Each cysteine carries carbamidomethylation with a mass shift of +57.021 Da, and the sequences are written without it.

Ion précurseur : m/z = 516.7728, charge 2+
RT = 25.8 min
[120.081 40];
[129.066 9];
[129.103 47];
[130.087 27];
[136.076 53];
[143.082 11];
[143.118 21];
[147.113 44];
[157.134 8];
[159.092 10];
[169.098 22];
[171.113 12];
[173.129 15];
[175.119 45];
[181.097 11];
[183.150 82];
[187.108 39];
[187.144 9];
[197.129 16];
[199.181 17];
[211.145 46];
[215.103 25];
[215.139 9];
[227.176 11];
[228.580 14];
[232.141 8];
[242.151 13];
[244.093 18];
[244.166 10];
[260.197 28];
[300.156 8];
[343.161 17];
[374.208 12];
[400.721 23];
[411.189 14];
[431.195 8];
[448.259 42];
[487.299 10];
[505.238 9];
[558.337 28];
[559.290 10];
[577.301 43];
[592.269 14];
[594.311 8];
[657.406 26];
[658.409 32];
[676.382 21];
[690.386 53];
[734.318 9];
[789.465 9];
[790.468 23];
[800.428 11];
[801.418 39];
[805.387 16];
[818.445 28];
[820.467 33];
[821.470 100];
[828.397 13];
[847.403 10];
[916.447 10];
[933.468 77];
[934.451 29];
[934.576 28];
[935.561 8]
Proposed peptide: VDQLEGMLK, probability 0.99
Monoisotopic mass: 1031.5321 Da; Matched intensity: 38%; Protein: Signal-induced proliferation-associated 1-like protein 1 (SIPA1L1, O43166); Position in protein: 1741-1749; Taxon: Homo sapiens; Precursor neutral mass: 1031.531 Da; Order not shown by the fragments: G6-M7
Peak labels: y1-18 (129.10); y1-17 (130.09); y1 (147.11); a2 (187.11); b2 (215.10); y2 (260.20); internal LEG (300.16); b3 (343.16); y3-17 (374.21); y7-18^2 (400.72); internal LEGM (431.20); y4 (448.26); y5-18 (559.29); y5 (577.30); y6 (690.39); y7-18 (800.43); y7-17 (801.42); y7 (818.45); y8-17 (916.45); y8 (933.47)

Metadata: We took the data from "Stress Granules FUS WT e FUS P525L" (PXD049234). In terms of species, the sample is from Homo sapiens. The sample: material: stress granule immunoprecipitate; genotype: FUS P525L; treatment: anti-GFP pull-down (GFP-G3BP1); stress: sodium arsenite 0.5 mM. Enzyme: trypsin. Fragmentation: HCD; instrument: Orbitrap Exploris 480.